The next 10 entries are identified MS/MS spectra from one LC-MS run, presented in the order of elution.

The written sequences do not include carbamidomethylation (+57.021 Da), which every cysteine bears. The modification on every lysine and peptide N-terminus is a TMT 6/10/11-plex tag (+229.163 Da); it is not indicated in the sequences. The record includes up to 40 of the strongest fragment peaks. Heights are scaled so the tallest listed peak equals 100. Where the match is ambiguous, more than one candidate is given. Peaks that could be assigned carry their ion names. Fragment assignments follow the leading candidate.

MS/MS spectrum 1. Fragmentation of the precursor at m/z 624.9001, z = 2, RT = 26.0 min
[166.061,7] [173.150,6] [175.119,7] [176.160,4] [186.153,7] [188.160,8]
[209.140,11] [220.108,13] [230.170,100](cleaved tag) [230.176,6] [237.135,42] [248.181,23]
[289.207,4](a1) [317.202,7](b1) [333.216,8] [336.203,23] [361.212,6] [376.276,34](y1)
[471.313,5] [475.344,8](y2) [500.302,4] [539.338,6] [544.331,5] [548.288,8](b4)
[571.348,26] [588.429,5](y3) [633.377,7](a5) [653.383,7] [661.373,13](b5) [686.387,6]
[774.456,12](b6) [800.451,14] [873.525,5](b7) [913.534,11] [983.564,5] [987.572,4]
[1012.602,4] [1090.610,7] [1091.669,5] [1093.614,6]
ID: SSGSLIVK [0.99]
Modified residues: only the fixed ones
Precursor mass error: +0.1 ppm
Cleavages seen: 5 of 7
Neutral mass: 1247.786 Da

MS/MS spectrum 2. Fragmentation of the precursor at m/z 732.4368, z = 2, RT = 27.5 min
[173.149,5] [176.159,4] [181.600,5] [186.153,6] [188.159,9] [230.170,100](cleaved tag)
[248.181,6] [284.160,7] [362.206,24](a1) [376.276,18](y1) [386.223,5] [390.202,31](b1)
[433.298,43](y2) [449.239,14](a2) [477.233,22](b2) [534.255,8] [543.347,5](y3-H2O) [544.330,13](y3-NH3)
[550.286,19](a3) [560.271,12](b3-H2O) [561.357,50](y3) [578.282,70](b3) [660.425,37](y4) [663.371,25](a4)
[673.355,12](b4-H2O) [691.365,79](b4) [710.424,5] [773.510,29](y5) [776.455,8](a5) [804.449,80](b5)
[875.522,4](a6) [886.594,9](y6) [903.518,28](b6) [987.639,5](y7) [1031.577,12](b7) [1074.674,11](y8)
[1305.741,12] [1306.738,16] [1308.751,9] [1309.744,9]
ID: CSTILVQGK [0.99]
Modified residues: only the fixed ones
Precursor mass error: +0.5 ppm
Cleavages seen: 8 of 8
Species: Rattus norvegicus
Neutral mass: 1462.859 Da

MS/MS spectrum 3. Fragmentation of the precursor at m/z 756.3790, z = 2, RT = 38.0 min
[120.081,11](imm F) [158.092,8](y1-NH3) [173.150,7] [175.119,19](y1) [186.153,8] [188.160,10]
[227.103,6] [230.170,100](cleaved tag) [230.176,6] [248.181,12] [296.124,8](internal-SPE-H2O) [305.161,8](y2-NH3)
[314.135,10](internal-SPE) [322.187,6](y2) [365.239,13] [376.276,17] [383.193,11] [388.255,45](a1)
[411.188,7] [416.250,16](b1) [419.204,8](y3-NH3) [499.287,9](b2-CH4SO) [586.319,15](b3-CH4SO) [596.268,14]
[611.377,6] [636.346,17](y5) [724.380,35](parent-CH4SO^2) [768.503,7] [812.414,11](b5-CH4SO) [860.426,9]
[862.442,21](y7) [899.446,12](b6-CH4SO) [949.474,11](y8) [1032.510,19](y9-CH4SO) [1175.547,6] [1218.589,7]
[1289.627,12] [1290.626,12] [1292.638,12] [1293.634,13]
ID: WM(+15.99)SPESINFR [0.99]
Modified residues: oxidation on M2
Precursor mass error: -0.5 ppm
Cleavages seen: 6 of 9
Species: Rattus norvegicus
Neutral mass: 1510.743 Da

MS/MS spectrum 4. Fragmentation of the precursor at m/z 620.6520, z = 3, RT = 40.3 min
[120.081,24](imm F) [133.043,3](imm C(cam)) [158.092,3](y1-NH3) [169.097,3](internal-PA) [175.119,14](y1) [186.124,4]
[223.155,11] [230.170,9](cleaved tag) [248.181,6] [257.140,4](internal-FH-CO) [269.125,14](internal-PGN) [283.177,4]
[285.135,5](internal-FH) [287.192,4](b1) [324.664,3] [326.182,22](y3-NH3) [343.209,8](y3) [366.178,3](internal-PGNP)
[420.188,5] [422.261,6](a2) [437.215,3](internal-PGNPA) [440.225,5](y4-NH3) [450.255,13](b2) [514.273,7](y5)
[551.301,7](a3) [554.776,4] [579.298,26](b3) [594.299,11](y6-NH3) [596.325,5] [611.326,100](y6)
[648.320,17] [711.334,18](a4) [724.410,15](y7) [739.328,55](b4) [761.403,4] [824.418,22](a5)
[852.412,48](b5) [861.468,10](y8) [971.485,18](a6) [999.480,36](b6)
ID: GYECLFHIPGNPAR [0.99]
Modified residues: only the fixed ones
Precursor mass error: -0.5 ppm
Cleavages seen: 11 of 13
Species: Rattus norvegicus
Neutral mass: 1858.934 Da

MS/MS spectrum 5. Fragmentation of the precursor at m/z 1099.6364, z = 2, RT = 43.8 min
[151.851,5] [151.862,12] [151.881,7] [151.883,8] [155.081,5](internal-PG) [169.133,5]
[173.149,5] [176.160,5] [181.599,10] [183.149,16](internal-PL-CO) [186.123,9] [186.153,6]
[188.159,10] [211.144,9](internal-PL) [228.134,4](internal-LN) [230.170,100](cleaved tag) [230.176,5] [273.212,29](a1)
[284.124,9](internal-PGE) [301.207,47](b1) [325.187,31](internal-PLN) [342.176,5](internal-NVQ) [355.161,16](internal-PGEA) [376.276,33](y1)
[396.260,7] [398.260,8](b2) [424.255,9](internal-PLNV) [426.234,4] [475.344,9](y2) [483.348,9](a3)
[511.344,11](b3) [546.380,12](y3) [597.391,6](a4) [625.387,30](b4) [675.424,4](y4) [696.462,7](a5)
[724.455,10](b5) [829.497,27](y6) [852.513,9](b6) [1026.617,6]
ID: APLNVQFSSPVPGEAVK [0.99]
Modified residues: only the fixed ones
Precursor mass error: +3.2 ppm
Cleavages seen: 11 of 16
Species: Rattus norvegicus
Neutral mass: 2197.258 Da

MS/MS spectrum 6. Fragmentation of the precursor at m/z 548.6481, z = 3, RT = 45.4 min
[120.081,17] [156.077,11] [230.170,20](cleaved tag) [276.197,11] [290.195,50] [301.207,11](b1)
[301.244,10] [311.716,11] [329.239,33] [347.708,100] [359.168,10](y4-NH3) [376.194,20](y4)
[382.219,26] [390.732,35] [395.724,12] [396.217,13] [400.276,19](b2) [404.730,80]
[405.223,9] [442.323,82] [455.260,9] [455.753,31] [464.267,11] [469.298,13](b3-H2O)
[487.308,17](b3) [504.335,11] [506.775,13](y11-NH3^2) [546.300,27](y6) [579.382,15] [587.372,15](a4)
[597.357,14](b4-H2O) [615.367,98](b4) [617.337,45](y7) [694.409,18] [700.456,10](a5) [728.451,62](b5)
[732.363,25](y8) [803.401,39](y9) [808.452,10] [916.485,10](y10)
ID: AVSQLIADAGIGGSR [0.99]
Modified residues: only the fixed ones
Precursor mass error: +1.2 ppm
Cleavages seen: 10 of 14
Species: Rattus norvegicus
Neutral mass: 1642.922 Da

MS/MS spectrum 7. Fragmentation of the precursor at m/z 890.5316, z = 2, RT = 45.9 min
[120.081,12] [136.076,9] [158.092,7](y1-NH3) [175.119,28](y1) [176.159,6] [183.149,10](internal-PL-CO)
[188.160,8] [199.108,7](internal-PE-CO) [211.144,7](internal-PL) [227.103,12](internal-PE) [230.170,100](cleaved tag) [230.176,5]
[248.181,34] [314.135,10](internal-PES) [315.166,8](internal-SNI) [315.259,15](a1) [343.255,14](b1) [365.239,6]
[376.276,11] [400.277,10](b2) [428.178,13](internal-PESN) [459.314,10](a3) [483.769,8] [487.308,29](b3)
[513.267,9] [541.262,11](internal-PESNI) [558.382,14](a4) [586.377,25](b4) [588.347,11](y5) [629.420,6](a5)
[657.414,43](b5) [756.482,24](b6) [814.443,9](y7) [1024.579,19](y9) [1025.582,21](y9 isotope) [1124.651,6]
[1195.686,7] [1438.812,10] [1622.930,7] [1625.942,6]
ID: LGSVAVPLPESNIVR [0.99]
Modified residues: only the fixed ones
Precursor mass error: +1.6 ppm
Cleavages seen: 9 of 14
Species: Rattus norvegicus
Neutral mass: 1779.049 Da

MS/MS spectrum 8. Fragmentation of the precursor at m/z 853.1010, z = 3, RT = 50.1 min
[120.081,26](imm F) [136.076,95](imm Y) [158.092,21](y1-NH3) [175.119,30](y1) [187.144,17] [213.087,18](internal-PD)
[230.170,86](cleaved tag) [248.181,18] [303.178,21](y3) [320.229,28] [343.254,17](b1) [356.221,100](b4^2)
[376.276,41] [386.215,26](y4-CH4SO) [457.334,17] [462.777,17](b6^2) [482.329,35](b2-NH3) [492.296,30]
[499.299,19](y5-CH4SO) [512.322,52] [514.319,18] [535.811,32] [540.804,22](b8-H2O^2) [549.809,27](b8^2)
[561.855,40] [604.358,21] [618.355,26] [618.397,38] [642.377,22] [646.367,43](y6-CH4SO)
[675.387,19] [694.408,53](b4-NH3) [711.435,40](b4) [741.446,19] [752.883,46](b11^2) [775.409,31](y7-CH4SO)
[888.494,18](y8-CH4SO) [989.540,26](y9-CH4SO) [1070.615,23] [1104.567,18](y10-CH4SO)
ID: LRPDVNSSYQDTLEFLM(+15.99)AGR [0.90]
Modified residues: oxidation on M17
Precursor mass error: -1.3 ppm
Cleavages seen: 7 of 19
Species: Rattus norvegicus
Neutral mass: 2556.281 Da

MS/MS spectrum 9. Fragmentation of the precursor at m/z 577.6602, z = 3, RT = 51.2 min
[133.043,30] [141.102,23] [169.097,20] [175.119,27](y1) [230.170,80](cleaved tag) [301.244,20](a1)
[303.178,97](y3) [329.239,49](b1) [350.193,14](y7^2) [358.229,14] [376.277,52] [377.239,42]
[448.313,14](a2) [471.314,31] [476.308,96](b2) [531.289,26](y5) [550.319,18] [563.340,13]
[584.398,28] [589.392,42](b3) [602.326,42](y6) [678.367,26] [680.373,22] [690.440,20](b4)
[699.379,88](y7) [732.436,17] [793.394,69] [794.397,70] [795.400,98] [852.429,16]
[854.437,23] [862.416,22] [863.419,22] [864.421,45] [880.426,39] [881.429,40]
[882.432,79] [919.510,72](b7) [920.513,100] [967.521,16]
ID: VFLTGGDLPALDGAR [0.99]
Modified residues: only the fixed ones
Precursor mass error: +1.3 ppm
Cleavages seen: 10 of 14
Neutral mass: 1729.959 Da

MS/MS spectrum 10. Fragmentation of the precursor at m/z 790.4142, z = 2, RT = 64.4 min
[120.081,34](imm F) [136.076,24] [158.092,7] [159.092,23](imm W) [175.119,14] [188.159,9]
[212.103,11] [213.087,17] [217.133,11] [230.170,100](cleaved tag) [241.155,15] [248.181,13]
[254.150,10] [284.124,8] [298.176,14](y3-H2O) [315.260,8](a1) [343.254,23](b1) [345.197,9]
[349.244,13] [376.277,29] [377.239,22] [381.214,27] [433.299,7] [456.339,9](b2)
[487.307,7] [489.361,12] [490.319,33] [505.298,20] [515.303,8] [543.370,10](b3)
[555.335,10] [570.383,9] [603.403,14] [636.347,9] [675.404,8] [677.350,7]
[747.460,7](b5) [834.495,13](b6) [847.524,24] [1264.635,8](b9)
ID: ILSFGSWEDLSP [0.99]
Modified residues: only the fixed ones
Precursor mass error: +0.4 ppm
Cleavages seen: 6 of 11
Species: Rattus norvegicus
Neutral mass: 1578.814 Da

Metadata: The origin of the sample is Rattus norvegicus. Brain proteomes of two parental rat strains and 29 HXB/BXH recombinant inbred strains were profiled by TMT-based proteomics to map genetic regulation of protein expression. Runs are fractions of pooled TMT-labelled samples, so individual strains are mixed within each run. Sample details: material: whole brain. The protease used was trypsin. Fragment spectra were generated by HCD and measured on Orbitrap Fusion.